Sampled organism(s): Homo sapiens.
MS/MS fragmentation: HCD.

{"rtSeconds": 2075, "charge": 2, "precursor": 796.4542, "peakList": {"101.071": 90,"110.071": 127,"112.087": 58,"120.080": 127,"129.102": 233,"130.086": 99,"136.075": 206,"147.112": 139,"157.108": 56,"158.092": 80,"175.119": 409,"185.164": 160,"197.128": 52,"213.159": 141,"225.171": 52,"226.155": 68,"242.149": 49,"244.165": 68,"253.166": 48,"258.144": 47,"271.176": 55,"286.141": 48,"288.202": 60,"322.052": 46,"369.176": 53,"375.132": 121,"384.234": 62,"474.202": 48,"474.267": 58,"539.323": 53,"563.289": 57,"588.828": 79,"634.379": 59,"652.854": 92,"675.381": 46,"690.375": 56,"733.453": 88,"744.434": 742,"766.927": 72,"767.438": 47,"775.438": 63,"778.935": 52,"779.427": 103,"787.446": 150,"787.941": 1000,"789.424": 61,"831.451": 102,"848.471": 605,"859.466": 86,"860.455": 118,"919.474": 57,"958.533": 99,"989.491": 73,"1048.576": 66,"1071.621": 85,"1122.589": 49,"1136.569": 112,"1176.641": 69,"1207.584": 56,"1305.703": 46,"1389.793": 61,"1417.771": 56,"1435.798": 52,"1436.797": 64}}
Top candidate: RLNHLVDSLQQLR [near certain, 99%]
PTMs: none; Protein match: Nuclear pore complex protein Nup214 (NUP214, P35658); Neutral mass: 1590.894 Da; Order not fixed by the main ion series: L2-N3, S8-L9
Interpreted peaks: immonium Q at 101.071, immonium H at 110.071, immonium R-NH3 at 112.087, y1-H2O at 157.108, y1-NH3 at 158.092, y1 at 175.119, int(LV-CO) at 185.164, int(LV) at 213.159, int(LQ) at 242.149, b2-NH3 at 253.166, y2-NH3 at 271.176, y2 at 288.202, b3 at 384.234, b10++ at 588.828, b5 at 634.379, b11++ at 652.854, b6 at 733.453, y6 at 744.434, prec-H2O++ at 787.446, prec-NH3++ at 787.941, b7-NH3 at 831.451, b7 at 848.471, y7 at 859.466, y8 at 958.533, b9 at 1048.576, y9 at 1071.621, b10 at 1176.641, y11-NH3 at 1305.703, a12 at 1389.793, b12 at 1417.771, y12 at 1435.798, y12 13C at 1436.797